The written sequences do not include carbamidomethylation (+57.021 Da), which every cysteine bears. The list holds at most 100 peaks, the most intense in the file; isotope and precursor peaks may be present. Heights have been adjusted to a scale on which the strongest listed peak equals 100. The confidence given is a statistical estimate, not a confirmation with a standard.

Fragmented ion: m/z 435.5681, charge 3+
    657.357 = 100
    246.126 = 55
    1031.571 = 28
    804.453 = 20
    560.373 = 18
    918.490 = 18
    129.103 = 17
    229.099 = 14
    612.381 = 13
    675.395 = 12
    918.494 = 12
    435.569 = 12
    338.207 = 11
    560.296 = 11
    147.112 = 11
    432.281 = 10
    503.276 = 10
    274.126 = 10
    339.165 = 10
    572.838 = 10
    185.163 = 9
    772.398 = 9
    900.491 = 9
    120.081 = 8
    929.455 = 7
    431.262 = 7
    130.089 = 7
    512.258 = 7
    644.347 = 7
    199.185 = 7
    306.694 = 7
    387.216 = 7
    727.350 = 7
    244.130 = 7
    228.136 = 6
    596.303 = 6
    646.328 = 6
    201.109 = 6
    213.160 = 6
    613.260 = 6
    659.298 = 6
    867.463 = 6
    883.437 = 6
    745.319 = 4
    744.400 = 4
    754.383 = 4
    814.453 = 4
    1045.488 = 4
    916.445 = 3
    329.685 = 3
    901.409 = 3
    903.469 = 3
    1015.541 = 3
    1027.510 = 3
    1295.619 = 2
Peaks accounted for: [(147.11, "y(1)"), (432.28, "y(4)"), (560.37, "y(5)"), (675.40, "y(6)"), (338.21, "y(6)^2+"), (804.45, "y(7)"), (918.49, "y(8)"), (1031.57, "y(9)"), (572.84, "y(10)^2+"), (274.13, "b(2)"), (745.32, "b(6)"), (1045.49, "b(9)"), (129.10, "y(1)-H2O"), (900.49, "y(8)-H2O"), (613.26, "b(5)-NH3"), (246.13, "a(2)"), (435.57, "precursor^3+")]
Best candidate: CLLNEDKATIK - firm
Modifications: only the fixed ones; Calculated mass: 1303.6806 Da; Residues whose order the peaks leave open: A8-T9

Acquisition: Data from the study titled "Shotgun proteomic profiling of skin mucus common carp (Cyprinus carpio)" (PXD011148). Biological source: Cyprinus carpio. Digestion enzyme: trypsin. Source instrument: TripleTOF 5600.